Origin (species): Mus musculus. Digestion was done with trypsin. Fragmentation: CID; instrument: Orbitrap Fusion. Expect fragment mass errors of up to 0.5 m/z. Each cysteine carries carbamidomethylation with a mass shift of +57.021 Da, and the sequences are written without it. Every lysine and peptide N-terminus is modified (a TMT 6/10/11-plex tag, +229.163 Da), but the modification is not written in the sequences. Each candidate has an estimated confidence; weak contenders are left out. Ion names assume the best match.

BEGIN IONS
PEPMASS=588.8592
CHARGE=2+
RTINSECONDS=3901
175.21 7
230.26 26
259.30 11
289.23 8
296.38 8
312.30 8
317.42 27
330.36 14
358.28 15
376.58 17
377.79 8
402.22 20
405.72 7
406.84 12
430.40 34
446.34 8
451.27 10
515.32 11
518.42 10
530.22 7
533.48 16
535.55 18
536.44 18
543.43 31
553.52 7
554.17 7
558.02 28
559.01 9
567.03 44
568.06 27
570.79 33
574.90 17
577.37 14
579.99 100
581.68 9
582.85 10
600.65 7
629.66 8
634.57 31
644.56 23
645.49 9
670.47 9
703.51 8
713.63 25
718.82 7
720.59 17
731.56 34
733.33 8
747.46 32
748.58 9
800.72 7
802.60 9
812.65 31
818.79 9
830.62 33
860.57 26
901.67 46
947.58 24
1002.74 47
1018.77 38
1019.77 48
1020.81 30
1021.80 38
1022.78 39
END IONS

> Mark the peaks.
175.21: y_1, 446.34: y_4, 533.48: y_5, 634.57: y_6, 747.46: y_7, 860.57: y_8, 317.42: b_1, 430.40: b_2, 543.43: b_3, 644.56: b_4, 731.56: b_5, 830.62: b_6, 901.67: b_7, 1002.74: b_8, 330.36: y_3-NH3, 713.63: b_5-H2O, 812.65: b_6-H2O, 289.23: a_1, 703.51: a_5, 802.60: a_6, 579.99: p-H2O^2, 645.49: b_4 iso1, 748.58: y_7 iso1

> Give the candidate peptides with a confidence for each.
SLLTSVATR - 99%

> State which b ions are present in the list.
b1, b2, b3, b4, b5, b6, b7 and b8.

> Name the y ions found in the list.
y1, y4, y5, y6, y7 and y8.